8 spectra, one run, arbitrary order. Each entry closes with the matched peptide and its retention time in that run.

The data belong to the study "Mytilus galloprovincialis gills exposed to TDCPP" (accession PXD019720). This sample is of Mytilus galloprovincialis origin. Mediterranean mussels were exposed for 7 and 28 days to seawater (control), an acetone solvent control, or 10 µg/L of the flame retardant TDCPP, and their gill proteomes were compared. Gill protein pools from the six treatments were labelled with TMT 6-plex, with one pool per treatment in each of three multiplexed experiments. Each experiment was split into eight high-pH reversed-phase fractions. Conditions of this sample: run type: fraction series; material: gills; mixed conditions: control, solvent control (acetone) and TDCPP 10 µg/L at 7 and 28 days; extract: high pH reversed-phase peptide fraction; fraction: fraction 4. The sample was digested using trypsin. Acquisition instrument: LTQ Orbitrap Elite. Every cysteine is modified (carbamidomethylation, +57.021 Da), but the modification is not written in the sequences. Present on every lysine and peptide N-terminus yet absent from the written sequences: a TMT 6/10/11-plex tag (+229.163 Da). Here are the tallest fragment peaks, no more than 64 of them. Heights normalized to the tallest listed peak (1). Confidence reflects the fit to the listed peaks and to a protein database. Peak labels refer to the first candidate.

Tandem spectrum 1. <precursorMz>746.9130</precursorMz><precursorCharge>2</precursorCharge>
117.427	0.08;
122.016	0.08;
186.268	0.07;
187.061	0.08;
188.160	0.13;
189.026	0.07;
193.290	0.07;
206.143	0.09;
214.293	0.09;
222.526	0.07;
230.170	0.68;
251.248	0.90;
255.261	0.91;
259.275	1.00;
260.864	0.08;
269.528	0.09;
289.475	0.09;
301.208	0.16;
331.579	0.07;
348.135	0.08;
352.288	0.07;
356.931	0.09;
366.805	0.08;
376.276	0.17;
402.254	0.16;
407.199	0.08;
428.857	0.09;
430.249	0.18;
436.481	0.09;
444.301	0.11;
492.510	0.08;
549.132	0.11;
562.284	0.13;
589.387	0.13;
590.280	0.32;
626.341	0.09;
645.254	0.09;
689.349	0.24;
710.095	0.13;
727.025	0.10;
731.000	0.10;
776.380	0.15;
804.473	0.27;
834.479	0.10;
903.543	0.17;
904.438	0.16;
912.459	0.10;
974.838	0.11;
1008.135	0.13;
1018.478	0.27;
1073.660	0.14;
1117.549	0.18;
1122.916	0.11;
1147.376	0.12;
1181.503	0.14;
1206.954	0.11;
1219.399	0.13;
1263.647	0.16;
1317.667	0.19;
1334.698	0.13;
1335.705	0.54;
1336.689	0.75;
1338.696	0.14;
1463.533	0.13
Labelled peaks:
* 376.276 = y1+
* 589.387 = y3+
* 804.473 = y5+
* 903.543 = y6+
* 301.208 = b1+
* 430.249 = b2+
* 590.280 = b3+
* 689.349 = b4+
* 776.380 = b5+
* 904.438 = b6+
* 1018.478 = b7+
* 1117.549 = b8+
* 402.254 = a2+
* 562.284 = a3+
* 230.170 = tag ion
Call: AECVSQNVK
Match confidence: 99%
Other contenders: none found
Retention time: 66.4 min

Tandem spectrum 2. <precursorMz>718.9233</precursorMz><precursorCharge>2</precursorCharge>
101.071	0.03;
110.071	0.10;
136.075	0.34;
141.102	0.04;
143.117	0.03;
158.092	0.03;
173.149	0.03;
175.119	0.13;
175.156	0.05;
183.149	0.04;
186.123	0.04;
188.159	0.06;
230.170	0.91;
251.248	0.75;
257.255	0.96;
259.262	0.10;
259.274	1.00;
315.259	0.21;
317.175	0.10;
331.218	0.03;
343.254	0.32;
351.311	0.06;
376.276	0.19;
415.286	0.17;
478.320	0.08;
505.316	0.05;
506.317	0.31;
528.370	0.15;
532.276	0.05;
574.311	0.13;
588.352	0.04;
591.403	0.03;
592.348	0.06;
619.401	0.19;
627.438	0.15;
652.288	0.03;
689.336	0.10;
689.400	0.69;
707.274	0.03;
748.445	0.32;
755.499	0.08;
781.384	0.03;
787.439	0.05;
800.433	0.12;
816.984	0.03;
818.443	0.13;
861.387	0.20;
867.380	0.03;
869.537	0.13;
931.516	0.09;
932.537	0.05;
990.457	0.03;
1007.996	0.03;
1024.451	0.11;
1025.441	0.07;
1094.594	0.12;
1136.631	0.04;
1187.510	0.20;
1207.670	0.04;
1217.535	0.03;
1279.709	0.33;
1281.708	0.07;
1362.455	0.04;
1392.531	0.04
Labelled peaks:
* 376.276 = y1+
* 505.316 = y2+
* 592.348 = y3+
* 689.400 = y4+
* 818.443 = y5+
* 931.516 = y6+
* 1094.594 = y7+
* 343.254 = b1+
* 506.317 = b2+
* 619.401 = b3+
* 748.445 = b4+
* 932.537 = b6+
* 800.433 = y5-H2O+
* 315.259 = a1+
* 478.320 = a2+
* 591.403 = a3+
* 136.075 = immonium Y
* 230.170 = tag ion
Call: LYLEPSEK
Match confidence: 99%
Other contenders: none found
Retention time: 116.4 min

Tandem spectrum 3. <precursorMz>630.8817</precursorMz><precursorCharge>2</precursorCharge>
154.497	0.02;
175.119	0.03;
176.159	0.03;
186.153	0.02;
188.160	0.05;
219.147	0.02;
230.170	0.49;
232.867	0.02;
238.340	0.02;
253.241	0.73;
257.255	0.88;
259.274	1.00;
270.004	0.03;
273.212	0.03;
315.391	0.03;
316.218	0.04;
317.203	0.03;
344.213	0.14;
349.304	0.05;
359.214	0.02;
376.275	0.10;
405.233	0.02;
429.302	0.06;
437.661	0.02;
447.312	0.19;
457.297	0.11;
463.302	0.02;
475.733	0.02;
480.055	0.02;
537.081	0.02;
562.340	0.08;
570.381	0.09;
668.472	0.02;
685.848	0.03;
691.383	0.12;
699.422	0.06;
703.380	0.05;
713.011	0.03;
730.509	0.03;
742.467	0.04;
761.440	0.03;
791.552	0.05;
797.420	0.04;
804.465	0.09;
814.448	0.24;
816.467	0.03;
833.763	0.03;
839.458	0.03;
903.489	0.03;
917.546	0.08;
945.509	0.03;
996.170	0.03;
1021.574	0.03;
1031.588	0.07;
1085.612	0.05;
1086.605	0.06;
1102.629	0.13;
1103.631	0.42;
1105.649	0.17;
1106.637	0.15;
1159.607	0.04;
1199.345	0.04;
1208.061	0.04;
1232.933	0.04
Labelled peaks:
* 376.275 = y1+
* 447.312 = y2+
* 562.340 = y3+
* 691.383 = y4+
* 804.465 = y5+
* 917.546 = y6+
* 344.213 = b1+
* 457.297 = b2+
* 570.381 = b3+
* 699.422 = b4+
* 814.448 = b5+
* 797.420 = b5-NH3+
* 316.218 = a1+
* 429.302 = a2+
* 230.170 = tag ion
Call: NLLEDAK
Match confidence: 99%
Other contenders: none found
Retention time: 104.2 min

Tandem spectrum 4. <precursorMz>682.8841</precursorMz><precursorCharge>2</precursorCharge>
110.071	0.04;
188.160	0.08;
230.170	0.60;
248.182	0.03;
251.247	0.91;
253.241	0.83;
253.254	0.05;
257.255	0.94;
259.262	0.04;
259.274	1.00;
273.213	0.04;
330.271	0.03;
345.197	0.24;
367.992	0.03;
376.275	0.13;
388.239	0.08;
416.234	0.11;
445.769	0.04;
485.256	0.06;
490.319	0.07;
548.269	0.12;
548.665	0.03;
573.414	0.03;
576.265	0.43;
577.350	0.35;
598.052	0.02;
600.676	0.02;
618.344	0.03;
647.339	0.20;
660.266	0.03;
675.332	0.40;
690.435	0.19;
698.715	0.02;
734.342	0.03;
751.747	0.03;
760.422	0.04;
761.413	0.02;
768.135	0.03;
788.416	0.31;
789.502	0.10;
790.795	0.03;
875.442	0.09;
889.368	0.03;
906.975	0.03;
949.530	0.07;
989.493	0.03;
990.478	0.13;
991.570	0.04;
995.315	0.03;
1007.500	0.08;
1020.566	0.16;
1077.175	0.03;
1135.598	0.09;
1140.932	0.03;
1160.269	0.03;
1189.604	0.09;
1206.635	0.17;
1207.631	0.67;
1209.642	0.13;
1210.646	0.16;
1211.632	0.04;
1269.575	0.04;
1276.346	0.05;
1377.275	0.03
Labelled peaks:
* 376.275 = y1+
* 490.319 = y2+
* 577.350 = y3+
* 690.435 = y4+
* 789.502 = y5+
* 949.530 = y6+
* 1020.566 = y7+
* 345.197 = b1+
* 416.234 = b2+
* 576.265 = b3+
* 675.332 = b4+
* 788.416 = b5+
* 875.442 = b6+
* 989.493 = b7+
* 388.239 = a2+
* 548.269 = a3+
* 647.339 = a4+
* 760.422 = a5+
* 230.170 = tag ion
Call: DACVISNK
Match confidence: 99%
Other contenders: none found
Retention time: 76.3 min

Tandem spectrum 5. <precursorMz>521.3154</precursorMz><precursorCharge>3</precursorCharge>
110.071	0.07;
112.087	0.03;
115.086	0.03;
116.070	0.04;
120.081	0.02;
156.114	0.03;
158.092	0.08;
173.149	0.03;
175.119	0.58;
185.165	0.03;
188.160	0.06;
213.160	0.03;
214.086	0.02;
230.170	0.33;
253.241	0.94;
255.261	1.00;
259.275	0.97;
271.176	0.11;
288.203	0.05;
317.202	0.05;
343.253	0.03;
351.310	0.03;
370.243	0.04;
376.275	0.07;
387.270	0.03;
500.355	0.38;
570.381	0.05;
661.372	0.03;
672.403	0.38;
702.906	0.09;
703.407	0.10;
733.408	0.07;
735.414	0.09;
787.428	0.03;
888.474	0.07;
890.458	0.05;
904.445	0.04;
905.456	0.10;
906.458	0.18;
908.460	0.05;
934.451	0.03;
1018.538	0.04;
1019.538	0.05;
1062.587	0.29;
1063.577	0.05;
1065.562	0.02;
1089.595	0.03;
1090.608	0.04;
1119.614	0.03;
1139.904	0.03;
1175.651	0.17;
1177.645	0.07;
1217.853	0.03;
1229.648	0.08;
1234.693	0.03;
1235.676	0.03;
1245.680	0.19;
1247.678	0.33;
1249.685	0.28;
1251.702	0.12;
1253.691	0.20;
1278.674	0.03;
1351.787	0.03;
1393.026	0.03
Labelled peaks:
* 175.119 = y1+
* 288.203 = y2+
* 387.270 = y3+
* 500.355 = y4+
* 672.403 = y6+
* 787.428 = y7+
* 888.474 = y8+
* 317.202 = b1+
* 1062.587 = b6+
* 158.092 = y1-NH3+
* 271.176 = y2-NH3+
* 370.243 = y3-NH3+
* 112.087 = immonium R-NH3
* 230.170 = tag ion
Call: SKTDGDIVLR
Match confidence: 99%
Other contenders: none found
Retention time: 76.1 min

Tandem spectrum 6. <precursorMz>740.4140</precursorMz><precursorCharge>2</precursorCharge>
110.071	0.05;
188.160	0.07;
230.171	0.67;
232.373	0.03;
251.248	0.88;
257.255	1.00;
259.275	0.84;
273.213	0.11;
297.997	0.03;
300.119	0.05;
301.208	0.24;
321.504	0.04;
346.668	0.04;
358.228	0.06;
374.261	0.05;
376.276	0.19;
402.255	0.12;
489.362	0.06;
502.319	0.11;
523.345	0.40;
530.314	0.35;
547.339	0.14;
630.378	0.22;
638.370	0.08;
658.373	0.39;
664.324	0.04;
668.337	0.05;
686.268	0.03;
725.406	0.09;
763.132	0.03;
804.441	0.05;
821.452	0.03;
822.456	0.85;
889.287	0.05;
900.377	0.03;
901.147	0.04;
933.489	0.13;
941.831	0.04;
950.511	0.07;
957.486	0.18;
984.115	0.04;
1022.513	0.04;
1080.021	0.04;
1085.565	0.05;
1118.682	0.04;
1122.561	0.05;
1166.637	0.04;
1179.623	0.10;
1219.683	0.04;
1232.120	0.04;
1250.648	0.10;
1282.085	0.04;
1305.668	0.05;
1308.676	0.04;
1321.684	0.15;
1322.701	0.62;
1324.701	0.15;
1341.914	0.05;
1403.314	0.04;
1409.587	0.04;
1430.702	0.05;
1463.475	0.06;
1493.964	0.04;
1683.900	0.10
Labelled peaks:
* 376.276 = y1+
* 523.345 = y2+
* 638.370 = y3+
* 725.406 = y4+
* 822.456 = y5+
* 950.511 = y6+
* 1179.623 = y8+
* 301.208 = b1+
* 402.255 = b2+
* 530.314 = b3+
* 658.373 = b4+
* 957.486 = b7+
* 804.441 = y5-H2O+
* 933.489 = y6-NH3+
* 273.213 = a1+
* 374.261 = a2+
* 502.319 = a3+
* 630.378 = a4+
* 300.119 = PSD internal
* 230.171 = tag ion
Call: ATQQPSDFK
Match confidence: 99%
Other contenders: none found
Retention time: 74.8 min

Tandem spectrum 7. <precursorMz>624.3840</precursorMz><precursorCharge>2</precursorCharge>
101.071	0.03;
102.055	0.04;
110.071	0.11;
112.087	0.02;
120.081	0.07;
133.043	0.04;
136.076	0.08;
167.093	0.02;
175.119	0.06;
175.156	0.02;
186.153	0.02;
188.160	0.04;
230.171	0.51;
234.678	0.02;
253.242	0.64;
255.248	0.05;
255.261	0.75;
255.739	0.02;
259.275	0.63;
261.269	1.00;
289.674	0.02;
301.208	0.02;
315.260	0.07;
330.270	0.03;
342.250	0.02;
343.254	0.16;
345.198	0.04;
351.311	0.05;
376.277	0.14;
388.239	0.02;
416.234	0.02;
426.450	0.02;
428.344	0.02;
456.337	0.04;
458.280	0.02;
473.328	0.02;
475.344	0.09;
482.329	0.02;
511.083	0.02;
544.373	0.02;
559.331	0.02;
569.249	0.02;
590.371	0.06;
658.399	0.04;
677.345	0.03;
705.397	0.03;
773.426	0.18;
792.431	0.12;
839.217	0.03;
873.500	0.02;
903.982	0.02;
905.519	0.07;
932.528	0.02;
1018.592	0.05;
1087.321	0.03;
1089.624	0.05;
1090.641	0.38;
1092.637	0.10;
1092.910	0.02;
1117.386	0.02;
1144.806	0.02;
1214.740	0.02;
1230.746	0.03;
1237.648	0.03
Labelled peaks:
* 376.277 = y1+
* 475.344 = y2+
* 590.371 = y3+
* 705.397 = y4+
* 792.431 = y5+
* 905.519 = y6+
* 343.254 = b1+
* 456.337 = b2+
* 658.399 = b4+
* 773.426 = b5+
* 315.260 = a1+
* 428.344 = a2+
* 230.171 = tag ion
Call: LISDDVK
Match confidence: 99%
Other contenders: none found
Retention time: 104.9 min

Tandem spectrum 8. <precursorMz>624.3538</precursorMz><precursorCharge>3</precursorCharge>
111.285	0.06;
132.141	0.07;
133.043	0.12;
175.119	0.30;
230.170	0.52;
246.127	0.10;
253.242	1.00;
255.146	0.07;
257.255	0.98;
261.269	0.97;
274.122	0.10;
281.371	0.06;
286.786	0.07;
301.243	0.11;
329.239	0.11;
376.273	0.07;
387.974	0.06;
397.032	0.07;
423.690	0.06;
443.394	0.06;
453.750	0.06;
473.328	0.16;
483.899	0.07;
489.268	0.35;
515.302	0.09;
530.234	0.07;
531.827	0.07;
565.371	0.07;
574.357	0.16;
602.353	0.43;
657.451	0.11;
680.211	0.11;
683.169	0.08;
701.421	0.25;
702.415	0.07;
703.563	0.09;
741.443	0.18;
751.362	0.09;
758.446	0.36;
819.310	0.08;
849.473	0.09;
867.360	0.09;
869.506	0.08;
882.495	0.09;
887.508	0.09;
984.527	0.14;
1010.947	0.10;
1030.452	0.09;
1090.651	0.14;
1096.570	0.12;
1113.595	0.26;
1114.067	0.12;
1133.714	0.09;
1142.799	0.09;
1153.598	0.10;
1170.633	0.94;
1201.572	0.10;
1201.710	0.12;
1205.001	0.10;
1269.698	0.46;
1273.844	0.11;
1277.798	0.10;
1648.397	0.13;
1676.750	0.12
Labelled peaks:
* 175.119 = y1+
* 887.508 = y5+
* 1170.633 = y8+
* 1269.698 = y9+
* 329.239 = b1+
* 489.268 = b2+
* 602.353 = b3+
* 701.421 = b4+
* 758.446 = b5+
* 984.527 = b7+
* 1113.595 = b8+
* 741.443 = y4-NH3+
* 869.506 = y5-H2O+
* 1096.570 = y7-NH3+
* 1153.598 = y8-NH3+
* 301.243 = a1+
* 574.357 = a3+
* 133.043 = immonium C(cam)
* 230.170 = tag ion
Call: VCLVGPEEPKER
Match confidence: 99%
Other contenders: none found
Retention time: 91.7 min